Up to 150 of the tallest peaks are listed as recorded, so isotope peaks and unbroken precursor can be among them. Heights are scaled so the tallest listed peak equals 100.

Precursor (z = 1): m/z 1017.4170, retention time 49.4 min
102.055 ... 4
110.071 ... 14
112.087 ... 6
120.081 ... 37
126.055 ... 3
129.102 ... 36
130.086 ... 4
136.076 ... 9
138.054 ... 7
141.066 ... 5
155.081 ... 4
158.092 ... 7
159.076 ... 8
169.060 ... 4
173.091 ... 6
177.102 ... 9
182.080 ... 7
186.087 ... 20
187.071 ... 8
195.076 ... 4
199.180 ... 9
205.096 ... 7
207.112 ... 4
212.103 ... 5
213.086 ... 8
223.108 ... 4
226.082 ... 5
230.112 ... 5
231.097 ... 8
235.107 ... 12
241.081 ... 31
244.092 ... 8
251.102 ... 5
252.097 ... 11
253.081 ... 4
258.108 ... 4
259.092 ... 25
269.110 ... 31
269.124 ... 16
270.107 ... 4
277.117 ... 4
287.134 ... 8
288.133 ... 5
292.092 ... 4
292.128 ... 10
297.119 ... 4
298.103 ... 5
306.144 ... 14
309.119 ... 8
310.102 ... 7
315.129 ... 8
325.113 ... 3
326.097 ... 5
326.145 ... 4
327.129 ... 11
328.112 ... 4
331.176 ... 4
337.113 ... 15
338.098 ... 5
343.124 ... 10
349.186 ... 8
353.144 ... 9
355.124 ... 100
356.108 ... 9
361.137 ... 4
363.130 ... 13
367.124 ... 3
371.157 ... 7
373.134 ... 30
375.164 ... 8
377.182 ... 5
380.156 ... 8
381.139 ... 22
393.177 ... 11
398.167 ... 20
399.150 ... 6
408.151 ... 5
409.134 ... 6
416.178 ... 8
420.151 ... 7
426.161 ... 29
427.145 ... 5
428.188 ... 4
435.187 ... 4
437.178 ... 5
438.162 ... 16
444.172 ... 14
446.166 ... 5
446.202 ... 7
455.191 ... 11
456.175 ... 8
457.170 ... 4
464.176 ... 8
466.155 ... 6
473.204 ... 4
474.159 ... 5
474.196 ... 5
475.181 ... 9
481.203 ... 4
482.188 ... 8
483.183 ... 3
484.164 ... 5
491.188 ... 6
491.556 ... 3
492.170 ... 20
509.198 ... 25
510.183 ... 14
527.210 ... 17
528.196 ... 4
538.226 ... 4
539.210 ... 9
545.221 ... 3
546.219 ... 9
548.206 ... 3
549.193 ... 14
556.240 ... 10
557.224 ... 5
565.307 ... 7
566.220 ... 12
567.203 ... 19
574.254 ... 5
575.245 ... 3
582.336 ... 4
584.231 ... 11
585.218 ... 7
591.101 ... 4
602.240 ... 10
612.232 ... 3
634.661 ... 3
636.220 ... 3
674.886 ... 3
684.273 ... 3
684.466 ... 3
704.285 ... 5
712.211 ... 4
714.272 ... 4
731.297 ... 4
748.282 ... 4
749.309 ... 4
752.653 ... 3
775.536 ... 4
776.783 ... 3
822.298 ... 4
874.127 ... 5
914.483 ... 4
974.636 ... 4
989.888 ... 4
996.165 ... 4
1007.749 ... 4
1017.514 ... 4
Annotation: y1+ +Y (182.080); y2+ +S (269.110); y3+ +F (416.178); y4+ +G (473.204); y5+ +T (574.254); b2+ +EE (259.092); b3+ +N (373.134); b4+ +A (444.172); b5+ +T (545.221); b6+ +G (602.240); b7+ +F (749.309); y2-H2O+ (251.102); y3-H2O+ (398.167); y4-H2O+ (455.191); y5-H2O+ (556.240); b4-H2O+ (426.161); b4-NH3+ (427.145); b5-H2O+ (527.210); b5-NH3+ (528.196); b6-H2O+ (584.231); b6-NH3+ (585.218); b7-H2O+ (731.297); a1+ (102.055); a2+ (231.097); int. ATG-H2O (212.103); int. ATG (230.112); int. NAT-H2O (269.124); int. NAT (287.134); int. TGF-H2O (288.133); int. GFS (292.128); int. ENA-H2O (297.119); int. TGF (306.144); int. ENA (315.129); int. ATGF (377.182); int. TGFS (393.177); imm. F (120.081); imm. Y (136.076)
Call: EENATGFSY 0.99
PTMs: none
Formula: C44H60N10O18
Calculated monoisotopic mass: 1016.4087 Da
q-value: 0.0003
Protein: MIT domain-containing protein 1 (MITD1, Q8WV92)
Location: 95-103
Taxon: Homo sapiens
Observed mass: 1016.410 Da
Residues whose order the peaks leave open: none

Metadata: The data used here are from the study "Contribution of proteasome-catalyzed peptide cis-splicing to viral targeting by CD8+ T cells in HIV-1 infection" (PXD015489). The sample was sourced from Homo sapiens. Take into account that no protease digestion was applied to these peptides. Which instrument? Orbitrap Fusion Lumos.